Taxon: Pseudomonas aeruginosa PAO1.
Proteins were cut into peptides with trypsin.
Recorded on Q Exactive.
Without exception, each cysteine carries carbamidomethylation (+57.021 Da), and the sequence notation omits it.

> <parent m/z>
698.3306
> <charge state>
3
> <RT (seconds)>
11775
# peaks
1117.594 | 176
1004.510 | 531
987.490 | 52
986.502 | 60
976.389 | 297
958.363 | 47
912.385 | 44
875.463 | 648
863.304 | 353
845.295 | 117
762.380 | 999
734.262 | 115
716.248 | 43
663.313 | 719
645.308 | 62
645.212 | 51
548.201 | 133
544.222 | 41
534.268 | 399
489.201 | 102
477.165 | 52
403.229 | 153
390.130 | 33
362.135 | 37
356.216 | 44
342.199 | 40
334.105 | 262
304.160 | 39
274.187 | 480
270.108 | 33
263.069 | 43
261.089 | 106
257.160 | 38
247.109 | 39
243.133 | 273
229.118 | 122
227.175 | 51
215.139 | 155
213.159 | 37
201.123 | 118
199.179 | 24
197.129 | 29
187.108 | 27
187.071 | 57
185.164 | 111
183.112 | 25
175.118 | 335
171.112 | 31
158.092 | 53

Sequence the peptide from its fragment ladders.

The precursor appears at m/z 698.3306 with charge 3+; its neutral mass is 2091.970 Da.

The y ladder begins at 19.018 (water plus a proton) and is read from the C-terminus:
y1 175.118: +156.100 = R
y2 274.187: +99.069 = V
y3 403.229: +129.042 = E
y4 534.268: +131.039 = M
y5 663.313: +129.045 = E
y6 762.380: +99.067 = V
y7 875.463: +113.083 = L/I
y8 1004.510: +129.047 = E
y9 1117.594: +113.084 = L/I
Spacing between the final y ion and MH+: 975.38 = a gap, left open

Here is the b series, read from the N-terminus and starting from a proton (1.007):
b(n) 187.071: +186.064 = a gap that fits W, or A + D, or E + G (order open)
b(n) 334.105: +147.034 = M(+15.99)
b(n) 548.201: +214.096 = a gap that fits D + V (order open)
b(n) 734.262: +186.061 = a gap that fits W, or A + D, or E + G (order open)
b(n) 863.304: +129.042 = E
b(n) 976.389: +113.085 = L/I

These singly charged ions give only part of the sequence: [186.064]M[+15.9949][214.096][186.061]ELLELVEMEVR. Leu and Ile weigh the same, so both are written L.

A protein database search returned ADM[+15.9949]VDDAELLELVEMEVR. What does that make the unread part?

AD accounts for the 186.064 gap (calc. 186.064).
VD accounts for the 214.096 gap (calc. 214.095).
DA accounts for the 186.061 gap (calc. 186.064).
Its calculated mass is 2091.970 Da, and the precursor gives 2091.970.

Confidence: 99%
Marked peaks:
158.092	y1-NH3
175.118	y1
185.164	int(LV-CO)
187.071	b2
199.179	int(LL-CO)
201.123	int(VE-CO)
213.159	int(LV)
215.139	int(EL-CO)
227.175	int(LL)
229.118	int(VE)
243.133	int(EL)
247.109	int(M[+15.9949]V)
257.160	y2-NH3
261.089	int(EM)
263.069	int(DM[+15.9949])
270.108	b3-CH4SO
274.187	y2
334.105	b3
342.199	int(ELV)
356.216	int(ELL)
362.135	int(DM[+15.9949]V)
390.130	int(EME)
403.229	y3
477.165	int(DM[+15.9949]VD)
489.201	int(VEME)
534.268	y4
548.201	b5
645.212	b6-H2O
663.313	y5
716.248	b7-H2O
734.262	b7
762.380	y6
845.295	b8-H2O
863.304	b8
875.463	y7
976.389	b9
986.502	y8-H2O
1004.510	y8
1117.594	y9